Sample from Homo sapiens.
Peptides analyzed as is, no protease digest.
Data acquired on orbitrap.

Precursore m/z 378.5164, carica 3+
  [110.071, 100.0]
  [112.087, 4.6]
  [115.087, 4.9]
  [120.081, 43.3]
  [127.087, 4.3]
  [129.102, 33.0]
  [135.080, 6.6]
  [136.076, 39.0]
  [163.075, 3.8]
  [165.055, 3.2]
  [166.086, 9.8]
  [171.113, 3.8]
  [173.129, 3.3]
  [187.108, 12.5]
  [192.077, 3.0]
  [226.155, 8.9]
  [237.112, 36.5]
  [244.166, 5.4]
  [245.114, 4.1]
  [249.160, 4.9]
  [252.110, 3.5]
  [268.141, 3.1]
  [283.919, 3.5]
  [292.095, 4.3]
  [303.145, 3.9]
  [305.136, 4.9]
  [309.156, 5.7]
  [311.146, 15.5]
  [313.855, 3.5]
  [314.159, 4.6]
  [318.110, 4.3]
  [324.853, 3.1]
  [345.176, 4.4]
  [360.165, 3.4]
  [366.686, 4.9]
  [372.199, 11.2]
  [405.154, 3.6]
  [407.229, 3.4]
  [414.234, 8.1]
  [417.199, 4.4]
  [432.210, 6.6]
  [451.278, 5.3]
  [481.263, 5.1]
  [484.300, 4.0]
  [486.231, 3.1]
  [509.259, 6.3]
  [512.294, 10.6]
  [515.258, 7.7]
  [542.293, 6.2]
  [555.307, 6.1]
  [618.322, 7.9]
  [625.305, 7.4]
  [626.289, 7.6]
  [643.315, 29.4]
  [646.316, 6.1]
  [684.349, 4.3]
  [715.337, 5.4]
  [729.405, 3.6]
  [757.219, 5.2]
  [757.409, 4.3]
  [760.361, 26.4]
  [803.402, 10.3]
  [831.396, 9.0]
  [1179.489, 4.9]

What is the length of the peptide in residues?
A total of 9 residues.

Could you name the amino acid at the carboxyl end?
The residue is phenylalanine (F).

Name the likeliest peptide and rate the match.
SQRHHNAHF [0.99]

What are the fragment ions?
* 166.086 = y1
* 303.145 = y2
* 372.199 = b3
* 509.259 = b4
* 646.316 = b5
* 760.361 = b6
* 831.396 = b7
* 481.263 = a4
* 618.322 = a5
* 803.402 = a7
* 110.071 = immonium H
* 112.087 = immonium R-17
* 120.081 = immonium F

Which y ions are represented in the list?
y1 and y2.

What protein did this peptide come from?
Synaptotagmin-like protein 1 (SYTL1, Q8IYJ3), residues 89 to 97.

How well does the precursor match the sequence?
By calculation the m/z is 378.5164, which means an error of -0.1 ppm.

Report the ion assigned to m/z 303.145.
m/z 303.145: y2, the last 2 residues (HF), charge 1+.